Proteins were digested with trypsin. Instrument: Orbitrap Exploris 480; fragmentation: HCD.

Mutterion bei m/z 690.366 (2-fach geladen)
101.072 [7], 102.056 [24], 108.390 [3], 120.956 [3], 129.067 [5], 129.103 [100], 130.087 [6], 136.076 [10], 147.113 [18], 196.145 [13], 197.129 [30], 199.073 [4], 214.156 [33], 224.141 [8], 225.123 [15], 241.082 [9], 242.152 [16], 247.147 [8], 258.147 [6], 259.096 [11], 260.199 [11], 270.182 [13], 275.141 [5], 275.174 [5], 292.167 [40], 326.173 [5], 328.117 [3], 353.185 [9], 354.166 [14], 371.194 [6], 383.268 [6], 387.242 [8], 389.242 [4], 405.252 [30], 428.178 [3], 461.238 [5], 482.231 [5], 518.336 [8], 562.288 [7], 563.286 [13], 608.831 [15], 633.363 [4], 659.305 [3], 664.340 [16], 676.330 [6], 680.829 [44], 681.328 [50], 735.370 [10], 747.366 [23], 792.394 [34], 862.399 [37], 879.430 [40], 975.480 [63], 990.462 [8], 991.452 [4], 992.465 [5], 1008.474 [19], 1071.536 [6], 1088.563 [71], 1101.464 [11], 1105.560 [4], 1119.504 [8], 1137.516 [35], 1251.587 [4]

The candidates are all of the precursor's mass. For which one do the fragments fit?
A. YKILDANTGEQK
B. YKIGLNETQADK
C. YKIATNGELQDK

A, which is YKILDANTGEQK. Matches (b and y ions) = 15 for A, 8 for B and 6 for C.

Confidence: 0.99
Ions assigned:
y1 +K	147.113
y2 +Q	275.174
y4 +GE	461.238
y5 +T	562.288
y6 +N	676.330
y7 +A	747.366
y8 +D	862.399
y9 +L	975.480
y10 +I	1088.563
y11(2+) +K	608.831
b2 +YK	292.167
b3 +I	405.252
b4 +L	518.336
b5 +D	633.363
b10	1105.560
y1-H2O	129.103
y1-NH3	130.087
y2-NH3	258.147
y6-NH3	659.305
y10-NH3	1071.536
b2-NH3	275.141
b3-H2O	387.242
imm(Q)	101.072
imm(E)	102.056
imm(Y)	136.076